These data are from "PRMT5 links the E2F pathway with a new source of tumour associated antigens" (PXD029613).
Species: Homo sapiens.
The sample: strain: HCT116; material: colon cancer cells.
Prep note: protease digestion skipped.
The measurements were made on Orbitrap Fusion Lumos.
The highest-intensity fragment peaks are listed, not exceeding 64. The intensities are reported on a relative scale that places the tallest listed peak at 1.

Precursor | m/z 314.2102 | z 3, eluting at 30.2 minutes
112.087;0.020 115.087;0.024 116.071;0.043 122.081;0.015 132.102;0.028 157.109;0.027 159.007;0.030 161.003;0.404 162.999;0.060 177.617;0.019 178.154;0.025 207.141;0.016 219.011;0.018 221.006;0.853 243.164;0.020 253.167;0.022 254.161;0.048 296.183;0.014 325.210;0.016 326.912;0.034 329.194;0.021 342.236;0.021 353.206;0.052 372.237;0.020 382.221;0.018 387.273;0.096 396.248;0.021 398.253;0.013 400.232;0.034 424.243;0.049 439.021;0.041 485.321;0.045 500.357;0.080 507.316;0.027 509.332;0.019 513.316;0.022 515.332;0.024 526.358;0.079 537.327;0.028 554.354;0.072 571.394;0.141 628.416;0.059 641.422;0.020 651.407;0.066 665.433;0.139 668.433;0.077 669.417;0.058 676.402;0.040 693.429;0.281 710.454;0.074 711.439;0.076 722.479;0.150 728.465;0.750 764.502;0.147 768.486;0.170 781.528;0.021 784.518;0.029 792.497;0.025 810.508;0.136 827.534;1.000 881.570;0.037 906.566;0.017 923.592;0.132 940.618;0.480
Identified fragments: 132.102 -> y1 | 387.273 -> y3 | 500.357 -> y4 | 571.394 -> y5 | 628.416 -> y6 | 784.518 -> y7 | 157.109 -> b2 2+ | 554.354 -> b5 | 710.454 -> b6 | 296.183 -> b2-NH3 | 353.206 -> b3-NH3 | 424.243 -> b4-NH3 | 537.327 -> b5-NH3 | 693.429 -> b6-NH3 | 792.497 -> b7-NH3 | 342.236 -> a3 | 526.358 -> a5 | 940.618 -> precursor | 112.087 -> imm. R-NH3
Match: RRGAIRVL 0.99
Precursor mass error: -0.3 ppm; Explained intensity: 25%; Backbone bonds with an ion: 7 of 7